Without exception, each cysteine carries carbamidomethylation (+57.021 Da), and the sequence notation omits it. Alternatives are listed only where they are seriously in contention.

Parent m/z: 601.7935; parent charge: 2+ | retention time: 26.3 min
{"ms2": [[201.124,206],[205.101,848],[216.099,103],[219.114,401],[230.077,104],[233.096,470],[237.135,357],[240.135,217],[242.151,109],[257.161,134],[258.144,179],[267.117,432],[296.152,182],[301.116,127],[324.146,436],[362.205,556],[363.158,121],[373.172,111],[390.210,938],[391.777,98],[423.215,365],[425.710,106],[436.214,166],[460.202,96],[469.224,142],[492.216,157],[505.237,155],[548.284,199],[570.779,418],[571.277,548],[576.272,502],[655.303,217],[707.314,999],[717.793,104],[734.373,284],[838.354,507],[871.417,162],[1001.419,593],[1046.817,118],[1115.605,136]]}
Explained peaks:
- 205.101: a2
- 233.096: b2
- 257.161: y2-H2O
- 258.144: y2-NH3
- 362.205: y3
- 423.215: int. VHW
- 436.214: y6²⁺
- 460.202: int. WWS
- 469.224: b4
- 548.284: y4
- 655.303: b5
- 871.417: y6
Peptide: TMVHWWSQK (0.99)
Formula: C56H79N15O13S
Mass error: +1.8 ppm
Intensity explained: 29%
Cleavages seen: 5 of 8
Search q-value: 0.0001
Precursor neutral mass: 1201.572 Da

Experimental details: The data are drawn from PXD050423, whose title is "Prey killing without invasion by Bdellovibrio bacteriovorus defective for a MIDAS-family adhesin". Sample details: organism: Escherichia coli prey with Bdellovibrio bacteriovorus predator; strain: B. bacteriovorus HD100 Δbd0875 on E. coli S17-1; material: empty bdelloplasts enriched by Percoll gradient; genotype: predator deletion of bd0875 (MIDAS adhesin). Protein digestion was performed with trypsin. MS instrument: Q Exactive | fragmentation: HCD.